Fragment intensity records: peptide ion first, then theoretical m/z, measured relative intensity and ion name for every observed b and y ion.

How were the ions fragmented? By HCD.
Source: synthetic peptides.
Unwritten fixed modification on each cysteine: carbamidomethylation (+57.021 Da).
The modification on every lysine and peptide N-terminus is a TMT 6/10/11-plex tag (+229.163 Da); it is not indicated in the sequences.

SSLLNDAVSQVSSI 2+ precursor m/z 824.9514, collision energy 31
930.5094 ... 100 <b(7)>
1029.5778 ... 91 <b(8)>
859.4723 ... 45 <b(6)>
630.4024 ... 27 <b(4)>
1116.6099 ... 27 <b(9)>
219.1339 ... 18 <y(2)>
517.3184 ... 18 <b(3)>
744.4453 ... 18 <b(5)>
1244.6685 ... 18 <b(10)>
306.1660 ... 9 <y(3)>
405.2344 ... 9 <y(4)>
620.3250 ... 9 <y(6)>

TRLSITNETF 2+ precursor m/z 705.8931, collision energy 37
572.8298 ... 100 <b(8)^2>
508.3085 ... 63 <b(7)^2>
623.3536 ... 38 <b(9)^2>
166.0863 ... 34 <y(1)>
1015.6097 ... 32 <b(7)>
267.1339 ... 27 <y(2)>
1144.6523 ... 24 <b(8)>
451.2870 ... 13 <b(6)^2>
901.5668 ... 12 <b(6)>
800.5192 ... 9 <b(5)>
687.4351 ... 8 <b(4)>
487.3190 ... 7 <b(2)>
400.7632 ... 5 <b(5)^2>
331.2179 ... 2 <b(1)>
1080.5684 ... 2 <y(9)>
1245.7001 ... 2 <b(9)>

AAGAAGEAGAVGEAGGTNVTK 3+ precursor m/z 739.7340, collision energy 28
477.3234 ... 100 <y(2)>
905.5254 ... 91 <y(7)>
956.4999 ... 83 <b(10)>
1055.5682 ... 48 <b(11)>
1162.6266 ... 48 <y(10)>
376.2757 ... 39 <y(1)>
690.4348 ... 39 <y(4)>
848.5039 ... 35 <y(6)>
576.3918 ... 30 <y(3)>
757.4042 ... 30 <b(7)>
976.5625 ... 30 <y(8)>
828.4413 ... 26 <b(8)>
885.4628 ... 26 <b(9)>
791.4824 ... 22 <y(5)>
1241.6323 ... 17 <b(13)>
488.7849 ... 9 <y(8)^2>
500.3030 ... 9 <b(4)>
581.8169 ... 9 <y(10)^2>
628.3616 ... 9 <b(6)>
631.3511 ... 9 <y(11)^2>
1112.5897 ... 9 <b(12)>
1312.6694 ... 9 <b(14)>
1105.6051 ... 4 <y(9)>
1261.6949 ... 4 <y(11)>

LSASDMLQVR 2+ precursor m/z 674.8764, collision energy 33
703.3824 ... 100 <b(5)>
646.3705 ... 85 <y(5)>
1006.4986 ... 69 <y(9)>
834.4229 ... 56 <b(6)>
175.1190 ... 46 <y(1)>
343.2543 ... 44 <b(1)>
947.5070 ... 36 <b(7)>
1075.5656 ... 36 <b(8)>
919.4666 ... 18 <y(8)>
430.2863 ... 15 <b(2)>
501.3234 ... 10 <b(3)>
848.4294 ... 10 <y(7)>
588.3555 ... 8 <b(4)>
761.3975 ... 8 <y(6)>
274.1874 ... 3 <y(2)>

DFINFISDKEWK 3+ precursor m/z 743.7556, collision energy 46
345.1971 ... 100 <b(1)>
492.2656 ... 63 <b(2)>
719.3926 ... 43 <b(4)>
376.2757 ... 28 <y(1)>
605.3496 ... 26 <b(3)>
562.3550 ... 25 <y(2)>
691.3976 ... 18 <y(3)>
866.4610 ... 15 <b(5)>
346.2025 ... 8 <y(3)^2>
524.8314 ... 8 <y(4)^2>
979.5450 ... 4 <b(6)>
1181.6040 ... 4 <b(8)>
625.8609 ... 2 <y(6)^2>
1048.6555 ... 2 <y(4)>
1250.7145 ... 2 <y(6)>
582.3448 ... 1 <y(5)^2>
682.4030 ... 1 <y(7)^2>
755.9371 ... 1 <y(8)^2>
1066.5770 ... 1 <b(7)>

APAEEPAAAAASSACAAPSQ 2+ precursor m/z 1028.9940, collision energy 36
331.1612 ... 100 <y(3)>
234.1084 ... 58 <y(2)>
727.3824 ... 55 <b(5)>
147.0764 ... 38 <y(1)>
301.2073 ... 24 <b(1)>
598.3398 ... 22 <b(4)>
966.5094 ... 22 <b(8)>
1037.5465 ... 19 <b(9)>
895.4723 ... 18 <b(7)>
1108.5836 ... 17 <b(10)>
402.1983 ... 16 <y(4)>
1179.6207 ... 12 <b(11)>
469.2972 ... 7 <b(3)>
824.4351 ... 5 <b(6)>
1266.6527 ... 5 <b(12)>
1353.6848 ... 3 <b(13)>
1424.7219 ... 3 <b(14)>
1584.7526 ... 3 <b(15)>
1655.7897 ... 3 <b(16)>
398.2601 ... 2 <b(2)>
1726.8268 ... 1 <b(17)>

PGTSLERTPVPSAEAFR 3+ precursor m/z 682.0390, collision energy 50
175.1190 ... 100 <y(1)>
572.3242 ... 45 <b(4)>
777.3890 ... 37 <y(7)>
393.2245 ... 30 <y(3)>
973.5101 ... 26 <y(9)>
814.4508 ... 24 <b(6)>
685.4082 ... 23 <b(5)>
485.2921 ... 22 <b(3)>
680.3362 ... 14 <y(6)>
384.2444 ... 12 <b(2)>
322.1874 ... 8 <y(2)>
485.7796 ... 8 <b(7)^2>
536.3034 ... 8 <b(8)^2>
634.3640 ... 8 <b(10)^2>
593.3042 ... 7 <y(5)>
876.4574 ... 5 <y(8)>
1074.5579 ... 4 <y(10)>
297.1557 ... 3 <y(5)^2>
389.1981 ... 2 <y(7)^2>

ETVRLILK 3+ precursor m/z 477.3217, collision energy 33
489.3598 ... 100 <y(2)>
358.2186 ... 82 <b(4)^2>
376.2757 ... 68 <y(1)>
602.4438 ... 29 <y(3)>
536.3762 ... 25 <y(7)^2>
715.5280 ... 25 <y(4)>
460.2605 ... 19 <b(2)>
559.3289 ... 15 <b(3)>
359.2128 ... 12 <b(1)>
527.8447 ... 12 <b(7)^2>
414.7607 ... 8 <b(5)^2>
485.8524 ... 7 <y(6)^2>
245.1835 ... 5 <y(2)^2>
436.3181 ... 3 <y(5)^2>

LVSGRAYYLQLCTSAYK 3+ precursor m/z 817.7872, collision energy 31
376.2757 ... 100 <y(1)>
539.3391 ... 100 <y(2)>
690.8955 ... 100 <b(10)^2>
697.4082 ... 100 <y(4)>
747.4375 ... 100 <b(11)^2>
798.4559 ... 100 <y(5)>
827.4528 ... 100 <b(12)^2>
958.4865 ... 100 <y(6)>
343.2543 ... 50 <b(1)>
610.3762 ... 50 <y(3)>
1055.0537 ... 50 <y(16)^2>
1071.5706 ... 50 <y(7)>

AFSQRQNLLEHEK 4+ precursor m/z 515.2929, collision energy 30
708.8935 ... 100 <b(10)^2>
505.3183 ... 62 <y(2)>
321.6923 ... 44 <y(3)^2>
376.2757 ... 38 <y(1)>
587.8301 ... 38 <b(8)^2>
644.3722 ... 33 <b(9)^2>
531.2881 ... 32 <b(7)^2>
518.6177 ... 23 <b(11)^3>
642.3773 ... 19 <y(3)>
561.6319 ... 11 <b(12)^3>
771.4199 ... 8 <y(4)>
386.2136 ... 6 <y(4)^2>
777.4229 ... 5 <b(11)^2>
448.2757 ... 4 <b(2)>
410.2374 ... 3 <b(5)^2>
499.2976 ... 3 <y(6)^2>
535.3077 ... 3 <b(3)>
301.2073 ... 2 <b(1)>
442.7556 ... 2 <y(5)^2>
474.2667 ... 2 <b(6)^2>
556.3191 ... 2 <y(7)^2>
620.3484 ... 2 <y(8)^2>
663.3663 ... 2 <b(4)>
586.6547 ... 1 <y(12)^3>
884.5039 ... 1 <y(5)>

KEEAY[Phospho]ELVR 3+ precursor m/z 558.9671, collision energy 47
175.1190 ... 100 <y(1)>
423.2603 ... 41 <b(3)^2>
458.7788 ... 33 <b(4)^2>
580.2936 ... 21 <b(5)^2>
387.2714 ... 18 <y(3)>
274.1874 ... 13 <y(2)>
358.7390 ... 13 <b(2)^2>
644.8149 ... 10 <b(6)^2>
830.3808 ... 7 <y(6)>
294.2177 ... 6 <b(1)^2>
516.3140 ... 4 <y(4)>
587.4281 ... 3 <b(1)>
1088.4659 ... 2 <y(8)>